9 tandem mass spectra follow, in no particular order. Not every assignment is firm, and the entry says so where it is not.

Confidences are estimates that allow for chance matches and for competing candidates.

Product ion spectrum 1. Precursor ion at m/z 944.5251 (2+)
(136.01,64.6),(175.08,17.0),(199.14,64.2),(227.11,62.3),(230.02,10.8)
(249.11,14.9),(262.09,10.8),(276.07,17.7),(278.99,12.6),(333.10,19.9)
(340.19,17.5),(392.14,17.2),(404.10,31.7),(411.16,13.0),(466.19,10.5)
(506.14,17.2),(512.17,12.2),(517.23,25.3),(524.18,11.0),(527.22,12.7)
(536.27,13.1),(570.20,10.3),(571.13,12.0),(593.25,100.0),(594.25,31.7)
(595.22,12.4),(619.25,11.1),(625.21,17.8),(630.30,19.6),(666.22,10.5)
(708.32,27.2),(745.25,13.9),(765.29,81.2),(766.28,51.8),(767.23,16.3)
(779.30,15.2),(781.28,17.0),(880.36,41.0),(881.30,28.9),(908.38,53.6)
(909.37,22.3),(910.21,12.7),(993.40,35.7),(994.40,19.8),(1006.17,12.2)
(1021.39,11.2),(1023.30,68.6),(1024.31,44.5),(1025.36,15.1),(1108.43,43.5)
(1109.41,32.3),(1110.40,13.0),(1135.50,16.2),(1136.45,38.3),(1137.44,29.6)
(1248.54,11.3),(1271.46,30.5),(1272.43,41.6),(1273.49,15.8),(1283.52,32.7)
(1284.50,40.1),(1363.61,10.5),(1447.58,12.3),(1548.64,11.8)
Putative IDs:
  IILANNLN(+0.98)IYDILAADK 0.40
  IILANN(+0.98)LNIYDILAADK 0.40
  IILAN(+0.98)NLNIYDILAADK 0.20
The site of the modification is ambiguous.
Source protein: Large ribosomal subunit protein uL4 (rplD, Q110A8); Species: Trichodesmium erythraeum; Neutral mass: 1887.036 Da
Annotated peaks (first sequence):
* 262.09 = y2
* 333.10 = y3
* 404.10 = y4
* 517.23 = y5
* 630.30 = y6
* 745.25 = y7
* 908.38 = y8
* 1021.39 = y9
* 1136.45 = y10
* 625.21 = y11(2+)
* 1363.61 = y12
* 1548.64 = y14
* 227.11 = b2
* 340.19 = b3
* 411.16 = b4
* 199.14 = a2
* 136.01 = Imm-Y
* 909.37 = y8 M+1
* 1137.44 = y10 M+1

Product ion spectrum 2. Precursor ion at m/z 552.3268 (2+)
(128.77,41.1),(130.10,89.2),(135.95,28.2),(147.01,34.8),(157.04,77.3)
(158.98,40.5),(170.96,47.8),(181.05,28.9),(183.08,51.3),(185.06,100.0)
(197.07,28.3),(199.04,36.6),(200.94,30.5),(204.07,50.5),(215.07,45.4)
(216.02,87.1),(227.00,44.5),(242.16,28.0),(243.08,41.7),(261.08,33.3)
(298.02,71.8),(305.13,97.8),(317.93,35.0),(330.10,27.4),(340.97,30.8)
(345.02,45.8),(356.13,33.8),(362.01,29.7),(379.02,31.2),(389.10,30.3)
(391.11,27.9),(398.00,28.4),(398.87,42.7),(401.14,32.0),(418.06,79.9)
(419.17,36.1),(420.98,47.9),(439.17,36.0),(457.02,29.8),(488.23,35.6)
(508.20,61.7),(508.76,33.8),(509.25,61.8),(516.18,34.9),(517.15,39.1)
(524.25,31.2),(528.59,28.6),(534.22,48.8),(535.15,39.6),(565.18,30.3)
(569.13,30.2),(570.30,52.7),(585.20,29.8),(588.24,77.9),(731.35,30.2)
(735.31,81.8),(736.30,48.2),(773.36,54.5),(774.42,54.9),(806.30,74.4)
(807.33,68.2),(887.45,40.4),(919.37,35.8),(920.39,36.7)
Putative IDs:
  SPLAFGILTGK 0.99
Share of listed intensity explained: 31%; Source protein: Protein tas (Tery_2669, Q111G2); Species: Trichodesmium erythraeum; Neutral mass: 1102.639 Da
Annotated peaks:
* 147.01 = y1
* 204.07 = y2
* 305.13 = y3
* 418.06 = y4
* 588.24 = y6
* 735.31 = y7
* 806.30 = y8
* 919.37 = y9
* 508.76 = y10(2+)
* 185.06 = b2
* 298.02 = b3
* 516.18 = b5
* 157.04 = a2
* 736.30 = y7 M+1

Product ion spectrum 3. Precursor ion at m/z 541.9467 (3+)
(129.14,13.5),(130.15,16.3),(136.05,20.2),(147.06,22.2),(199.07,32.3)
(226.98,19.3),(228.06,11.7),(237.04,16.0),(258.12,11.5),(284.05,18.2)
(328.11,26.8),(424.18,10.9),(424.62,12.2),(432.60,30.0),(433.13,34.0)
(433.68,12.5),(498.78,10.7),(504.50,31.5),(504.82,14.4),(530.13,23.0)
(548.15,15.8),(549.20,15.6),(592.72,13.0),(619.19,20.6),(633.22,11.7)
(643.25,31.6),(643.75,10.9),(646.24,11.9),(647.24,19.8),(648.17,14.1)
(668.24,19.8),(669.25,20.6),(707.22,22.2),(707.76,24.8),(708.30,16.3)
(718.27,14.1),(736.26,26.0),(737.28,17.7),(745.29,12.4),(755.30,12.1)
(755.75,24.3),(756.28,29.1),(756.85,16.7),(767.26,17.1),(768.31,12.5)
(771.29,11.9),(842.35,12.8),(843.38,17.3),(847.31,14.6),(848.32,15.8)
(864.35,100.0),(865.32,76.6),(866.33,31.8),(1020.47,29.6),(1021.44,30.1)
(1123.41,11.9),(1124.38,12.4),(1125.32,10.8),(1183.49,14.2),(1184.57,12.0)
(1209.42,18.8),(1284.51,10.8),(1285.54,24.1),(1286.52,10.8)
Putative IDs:
  IPETYGVPVEEIQK with a sodium ion in place of a proton (+21.982 Da); the site is not settled 0.90
Source protein: Fructose-1,6-bisphosphate aldolase (Tery_4099, Q10XB7); Species: Trichodesmium erythraeum; Neutral mass: 1622.818 Da
Annotated peaks:
* 147.06 = y1
* 668.24 = y5
* 767.26 = y6
* 864.35 = y7
* 433.13 = y7(2+)
* 1020.47 = y9
* 1183.49 = y10
* 592.72 = y10(2+)
* 1284.51 = y11
* 707.76 = y12(2+)
* 756.28 = y13(2+)
* 619.19 = b11(2+)
* 258.12 = y2-17
* 643.25 = y11(2+) or b6-18
* 136.05 = Imm-Y
* 1184.57 = y10 M+1

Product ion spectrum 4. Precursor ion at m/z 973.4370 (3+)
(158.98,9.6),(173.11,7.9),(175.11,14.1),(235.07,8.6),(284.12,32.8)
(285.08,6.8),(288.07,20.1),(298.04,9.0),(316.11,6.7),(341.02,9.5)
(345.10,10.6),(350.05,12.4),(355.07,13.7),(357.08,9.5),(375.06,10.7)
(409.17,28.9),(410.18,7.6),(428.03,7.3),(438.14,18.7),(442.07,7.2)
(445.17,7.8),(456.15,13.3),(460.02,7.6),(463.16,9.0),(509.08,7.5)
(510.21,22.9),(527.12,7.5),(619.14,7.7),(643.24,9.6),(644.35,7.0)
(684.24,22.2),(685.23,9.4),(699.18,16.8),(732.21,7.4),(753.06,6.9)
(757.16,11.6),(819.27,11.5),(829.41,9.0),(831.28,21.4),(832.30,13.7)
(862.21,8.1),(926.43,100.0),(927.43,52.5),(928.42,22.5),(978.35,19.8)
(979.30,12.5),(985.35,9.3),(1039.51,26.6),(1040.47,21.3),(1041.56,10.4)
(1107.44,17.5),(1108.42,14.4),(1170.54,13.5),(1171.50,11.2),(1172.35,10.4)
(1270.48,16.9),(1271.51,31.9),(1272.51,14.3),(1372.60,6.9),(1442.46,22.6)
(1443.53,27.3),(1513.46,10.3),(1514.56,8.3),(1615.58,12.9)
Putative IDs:
  TGESFDISIPADATAGDYEFFC(+71.04)TPHR 0.75
Neutral mass: 2917.289 Da
Annotated peaks:
* 175.11 = y1
* 409.17 = y3
* 510.21 = y4
* 684.24 = y5
* 831.28 = y6
* 978.35 = y7
* 1107.44 = y8
* 1270.48 = y9
* 1442.46 = y11
* 1513.46 = y12
* 757.16 = y12(2+)
* 985.35 = y17(2+)
* 158.98 = b2
* 288.07 = b3
* 375.06 = b4
* 1372.60 = b25(2+)
* 357.08 = b4-18
* 619.14 = b6-18
* 732.21 = b7-18
* 819.27 = b8-18
* 410.18 = y3 M+1
* 685.23 = y5 M+1
* 832.30 = y6 M+1
* 979.30 = y7 M+1
* 1108.42 = y8 M+1
* 1514.56 = y12 M+1

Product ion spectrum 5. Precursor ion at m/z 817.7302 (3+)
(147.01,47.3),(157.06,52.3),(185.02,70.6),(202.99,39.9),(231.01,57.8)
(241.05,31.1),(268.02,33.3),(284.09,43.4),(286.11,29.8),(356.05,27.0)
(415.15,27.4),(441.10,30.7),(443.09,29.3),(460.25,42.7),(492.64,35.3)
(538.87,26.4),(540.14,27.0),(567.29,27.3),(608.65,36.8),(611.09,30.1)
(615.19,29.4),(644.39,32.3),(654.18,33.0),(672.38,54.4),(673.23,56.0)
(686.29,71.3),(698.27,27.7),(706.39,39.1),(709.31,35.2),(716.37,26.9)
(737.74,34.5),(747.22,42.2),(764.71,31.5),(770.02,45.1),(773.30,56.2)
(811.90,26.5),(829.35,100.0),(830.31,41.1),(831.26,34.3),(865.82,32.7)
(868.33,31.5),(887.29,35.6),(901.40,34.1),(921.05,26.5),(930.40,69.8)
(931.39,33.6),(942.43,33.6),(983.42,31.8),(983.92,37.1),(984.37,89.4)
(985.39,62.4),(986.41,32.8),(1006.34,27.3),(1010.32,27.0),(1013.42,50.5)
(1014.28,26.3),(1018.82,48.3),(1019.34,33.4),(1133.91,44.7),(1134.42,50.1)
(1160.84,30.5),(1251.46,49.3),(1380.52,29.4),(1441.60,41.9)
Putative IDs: none found
Neutral mass: 2450.169 Da

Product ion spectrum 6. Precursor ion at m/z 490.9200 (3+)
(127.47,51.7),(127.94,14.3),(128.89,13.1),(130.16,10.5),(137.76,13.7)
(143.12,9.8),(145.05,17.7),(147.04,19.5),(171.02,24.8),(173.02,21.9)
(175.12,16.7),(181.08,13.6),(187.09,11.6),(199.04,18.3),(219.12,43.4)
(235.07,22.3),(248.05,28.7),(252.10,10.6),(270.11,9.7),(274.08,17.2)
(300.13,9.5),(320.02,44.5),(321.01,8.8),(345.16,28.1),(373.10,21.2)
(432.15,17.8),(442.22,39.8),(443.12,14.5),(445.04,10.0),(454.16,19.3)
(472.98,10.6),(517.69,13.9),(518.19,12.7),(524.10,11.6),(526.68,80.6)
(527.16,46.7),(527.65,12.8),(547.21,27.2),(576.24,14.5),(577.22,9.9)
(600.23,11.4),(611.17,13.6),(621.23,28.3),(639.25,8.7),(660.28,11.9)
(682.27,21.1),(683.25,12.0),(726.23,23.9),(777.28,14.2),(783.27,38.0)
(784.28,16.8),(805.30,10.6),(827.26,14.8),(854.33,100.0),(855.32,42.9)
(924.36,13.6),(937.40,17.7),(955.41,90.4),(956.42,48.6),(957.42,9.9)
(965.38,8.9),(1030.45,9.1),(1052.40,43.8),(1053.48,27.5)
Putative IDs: unassigned
Neutral mass: 1469.738 Da

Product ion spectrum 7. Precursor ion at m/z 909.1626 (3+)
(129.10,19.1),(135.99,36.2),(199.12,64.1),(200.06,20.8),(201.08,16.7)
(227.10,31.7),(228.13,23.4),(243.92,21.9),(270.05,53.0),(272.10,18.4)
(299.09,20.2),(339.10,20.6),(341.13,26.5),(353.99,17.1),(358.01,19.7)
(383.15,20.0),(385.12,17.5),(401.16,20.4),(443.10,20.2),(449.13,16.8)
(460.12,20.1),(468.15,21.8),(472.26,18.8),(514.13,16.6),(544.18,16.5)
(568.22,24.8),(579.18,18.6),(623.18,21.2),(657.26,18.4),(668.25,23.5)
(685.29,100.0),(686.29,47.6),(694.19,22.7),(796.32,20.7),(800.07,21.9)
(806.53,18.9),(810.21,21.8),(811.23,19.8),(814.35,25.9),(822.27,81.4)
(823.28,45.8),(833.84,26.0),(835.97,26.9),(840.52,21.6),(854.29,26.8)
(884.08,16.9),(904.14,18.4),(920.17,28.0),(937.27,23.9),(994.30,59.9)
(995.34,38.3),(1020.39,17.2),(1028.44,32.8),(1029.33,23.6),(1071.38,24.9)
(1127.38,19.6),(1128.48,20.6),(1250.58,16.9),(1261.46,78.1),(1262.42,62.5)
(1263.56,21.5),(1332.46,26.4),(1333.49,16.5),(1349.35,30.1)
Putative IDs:
  LISSLAANLATPIKAPAVGN(+0.98)GAASSNTSK 0.80
Neutral mass: 2724.466 Da
Annotated peaks:
* 449.13 = y4
* 623.18 = y6
* 694.19 = y7
* 822.27 = y9
* 937.27 = y10
* 994.30 = y11
* 1261.46 = y14
* 1332.46 = y15
* 835.97 = y18(2+)
* 1071.38 = y23(2+)
* 1250.58 = y27(2+)
* 833.84 = y27(3+)
* 227.10 = b2
* 401.16 = b4
* 514.13 = b5
* 199.12 = a2
* 383.15 = b4-18 or y8(2+)
* 823.28 = y9 M+1
* 995.34 = y11 M+1
* 1262.42 = y14 M+1
* 1333.49 = y15 M+1

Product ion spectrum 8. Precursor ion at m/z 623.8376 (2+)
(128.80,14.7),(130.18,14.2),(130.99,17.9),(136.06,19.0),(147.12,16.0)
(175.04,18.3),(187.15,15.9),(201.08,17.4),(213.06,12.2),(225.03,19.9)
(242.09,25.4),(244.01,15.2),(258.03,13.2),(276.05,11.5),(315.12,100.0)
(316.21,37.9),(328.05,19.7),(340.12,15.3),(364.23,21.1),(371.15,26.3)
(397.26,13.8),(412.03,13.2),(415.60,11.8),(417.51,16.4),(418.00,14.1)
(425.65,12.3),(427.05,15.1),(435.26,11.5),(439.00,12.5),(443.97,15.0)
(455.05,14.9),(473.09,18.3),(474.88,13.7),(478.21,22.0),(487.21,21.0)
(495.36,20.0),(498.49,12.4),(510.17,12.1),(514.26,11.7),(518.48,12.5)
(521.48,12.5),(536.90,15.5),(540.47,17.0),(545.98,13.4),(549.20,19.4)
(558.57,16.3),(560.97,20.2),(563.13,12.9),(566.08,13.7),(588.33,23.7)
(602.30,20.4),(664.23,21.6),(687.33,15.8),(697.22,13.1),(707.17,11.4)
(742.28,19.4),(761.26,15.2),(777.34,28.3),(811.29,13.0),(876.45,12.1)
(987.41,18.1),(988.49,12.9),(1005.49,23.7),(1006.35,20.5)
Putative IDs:
  IQEVLDAYPAK 0.99
Share of listed intensity explained: 33%; Source protein: Nitrogenase protein alpha chain (nifD, O84929); Species: Trichodesmium erythraeum; Neutral mass: 1245.661 Da
Annotated peaks:
* 147.12 = y1
* 315.12 = y3
* 478.21 = y4
* 549.20 = y5
* 664.23 = y6
* 777.34 = y7
* 876.45 = y8
* 1005.49 = y9
* 242.09 = b2
* 371.15 = b3
* 201.08 = y2-17
* 987.41 = y9-18
* 225.03 = b2-17
* 136.06 = Imm-Y
* 988.49 = y9-18 M+1

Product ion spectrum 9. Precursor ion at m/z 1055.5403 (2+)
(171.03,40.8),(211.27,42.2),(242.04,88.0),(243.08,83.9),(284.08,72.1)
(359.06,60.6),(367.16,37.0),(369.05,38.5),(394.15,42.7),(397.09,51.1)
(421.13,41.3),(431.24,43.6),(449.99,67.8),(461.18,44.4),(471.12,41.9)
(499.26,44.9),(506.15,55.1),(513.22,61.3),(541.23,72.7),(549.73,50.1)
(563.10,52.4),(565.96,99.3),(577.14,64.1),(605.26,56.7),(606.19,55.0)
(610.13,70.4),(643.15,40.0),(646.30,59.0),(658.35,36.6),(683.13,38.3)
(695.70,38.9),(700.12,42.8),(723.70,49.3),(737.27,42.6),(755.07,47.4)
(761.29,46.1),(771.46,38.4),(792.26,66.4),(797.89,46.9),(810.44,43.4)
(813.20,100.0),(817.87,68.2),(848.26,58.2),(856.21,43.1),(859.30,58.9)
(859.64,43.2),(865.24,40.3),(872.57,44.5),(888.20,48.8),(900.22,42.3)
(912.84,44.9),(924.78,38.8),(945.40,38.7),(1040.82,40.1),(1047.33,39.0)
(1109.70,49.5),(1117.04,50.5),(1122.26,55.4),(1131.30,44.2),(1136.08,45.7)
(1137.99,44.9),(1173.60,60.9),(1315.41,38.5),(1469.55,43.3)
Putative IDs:
  IGLIQETFGDGLDSSVLQAF 0.35
Neutral mass: 2109.066 Da
Annotated peaks:
* 577.14 = y5
* 171.03 = b2
* 284.08 = b3
* 397.09 = b4
* 1131.30 = b11
* 737.27 = b7-18

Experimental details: The sample analysed here came from Trichodesmium erythraeum IMS101. Experimental condition: strain: IMS101. Proteolysis: trypsin. The instrument was Orbitrap Fusion. The fragment scans are low resolution (about ±0.5 m/z).